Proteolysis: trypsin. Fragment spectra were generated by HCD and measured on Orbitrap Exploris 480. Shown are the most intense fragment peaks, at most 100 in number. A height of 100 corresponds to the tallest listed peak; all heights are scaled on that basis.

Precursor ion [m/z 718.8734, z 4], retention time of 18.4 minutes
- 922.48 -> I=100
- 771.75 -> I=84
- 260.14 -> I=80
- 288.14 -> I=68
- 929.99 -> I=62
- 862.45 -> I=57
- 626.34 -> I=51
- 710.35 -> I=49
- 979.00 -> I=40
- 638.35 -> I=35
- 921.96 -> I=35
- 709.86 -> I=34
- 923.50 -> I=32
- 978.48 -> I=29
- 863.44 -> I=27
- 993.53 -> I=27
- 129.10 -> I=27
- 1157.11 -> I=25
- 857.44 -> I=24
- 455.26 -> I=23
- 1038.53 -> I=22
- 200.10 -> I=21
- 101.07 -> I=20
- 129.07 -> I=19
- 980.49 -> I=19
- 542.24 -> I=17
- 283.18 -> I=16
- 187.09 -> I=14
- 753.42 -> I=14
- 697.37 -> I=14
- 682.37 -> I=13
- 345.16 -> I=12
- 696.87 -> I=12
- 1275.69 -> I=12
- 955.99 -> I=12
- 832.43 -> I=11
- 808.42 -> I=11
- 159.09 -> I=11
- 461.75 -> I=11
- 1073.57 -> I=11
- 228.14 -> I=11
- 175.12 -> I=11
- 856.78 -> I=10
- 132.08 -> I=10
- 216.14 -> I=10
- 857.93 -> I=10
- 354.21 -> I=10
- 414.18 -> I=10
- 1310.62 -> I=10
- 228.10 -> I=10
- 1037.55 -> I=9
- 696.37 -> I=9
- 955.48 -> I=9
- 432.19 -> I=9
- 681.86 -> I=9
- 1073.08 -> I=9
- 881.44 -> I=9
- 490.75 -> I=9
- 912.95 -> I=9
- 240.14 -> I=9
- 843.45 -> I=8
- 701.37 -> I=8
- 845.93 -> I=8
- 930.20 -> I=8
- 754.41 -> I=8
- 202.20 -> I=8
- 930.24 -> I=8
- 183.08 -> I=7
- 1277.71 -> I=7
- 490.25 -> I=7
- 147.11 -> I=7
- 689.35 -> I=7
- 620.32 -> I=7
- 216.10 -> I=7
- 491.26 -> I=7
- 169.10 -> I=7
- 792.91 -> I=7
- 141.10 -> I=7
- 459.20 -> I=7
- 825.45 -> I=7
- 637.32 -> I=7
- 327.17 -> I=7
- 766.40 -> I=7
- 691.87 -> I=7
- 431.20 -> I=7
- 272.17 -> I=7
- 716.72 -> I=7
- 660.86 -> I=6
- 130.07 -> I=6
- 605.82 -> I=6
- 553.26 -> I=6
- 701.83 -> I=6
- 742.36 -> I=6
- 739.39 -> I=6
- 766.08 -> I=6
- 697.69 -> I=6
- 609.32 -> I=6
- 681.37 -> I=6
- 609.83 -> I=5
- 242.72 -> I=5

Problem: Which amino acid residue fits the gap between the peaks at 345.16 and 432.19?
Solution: It works out to 87.03, which fits serine (S) (residue mass 87.03).

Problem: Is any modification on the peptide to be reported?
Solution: No modifications to list.

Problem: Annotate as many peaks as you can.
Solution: {"175.12": "y1 +R", "626.34": "y5", "754.41": "y6 +Q", "922.48": "y8 +PA", "461.75": "y8^2", "993.53": "y9 +A", "1275.69": "y12 +PGK", "638.35": "y12^2", "681.86": "y13^2 +S", "845.93": "y17^2", "881.44": "y18^2 +A", "929.99": "y19^2 +P", "1037.55": "y21^2 +SK", "1073.08": "y22^2 +A", "739.39": "y23^3 +A", "1157.11": "y24^2 +P", "771.75": "y24^3", "843.45": "y26^3 +SQ", "862.45": "y27^3 +G", "288.14": "b2 +TW", "345.16": "b3 +G", "432.19": "b4 +S", "620.32": "b13^2", "609.32": "y5-NH3", "808.42": "y7-NH3", "414.18": "b4-H2O", "542.24": "b5-H2O", "260.14": "a2", "129.07": "int AG", "141.10": "int PA-CO", "169.10": "int PA", "200.10": "int AQ", "216.10": "int SQ", "216.14": "int SK", "240.14": "int PAA", "283.18": "int PGK", "327.17": "int PAAS", "354.21": "int KPAG", "455.26": "int PAASK", "101.07": "Q immonium", "159.09": "W immonium"}

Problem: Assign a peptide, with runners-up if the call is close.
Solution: TWGSQPAASKPAGEAASPGKAPAQPPAWR
Assignment confidence: very strong, 99%
Next best: nothing close

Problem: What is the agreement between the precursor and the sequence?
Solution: Error in ppm: +8.0 (calculated m/z 718.8677).